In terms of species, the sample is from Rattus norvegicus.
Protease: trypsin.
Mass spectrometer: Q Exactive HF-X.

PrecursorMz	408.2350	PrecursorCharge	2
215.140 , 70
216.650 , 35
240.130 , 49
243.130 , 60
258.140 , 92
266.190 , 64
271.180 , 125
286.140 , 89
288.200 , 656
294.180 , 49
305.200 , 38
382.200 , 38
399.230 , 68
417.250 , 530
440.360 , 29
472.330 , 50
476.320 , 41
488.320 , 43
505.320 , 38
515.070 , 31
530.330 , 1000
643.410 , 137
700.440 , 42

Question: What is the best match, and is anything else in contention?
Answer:
1) DGLIELR, confident, 99%

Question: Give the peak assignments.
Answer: a3 = 258.140 | y2-NH3 = 271.180 | b3 = 286.140 | y2 = 288.200 | b4 = 399.230 | y3 = 417.250 | y4 = 530.330 | y5 = 643.410 | y6 = 700.440

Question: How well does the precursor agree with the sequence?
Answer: Against the calculated m/z of 408.2347, the error is +0.7 ppm.

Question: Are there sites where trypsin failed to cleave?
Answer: No site was missed.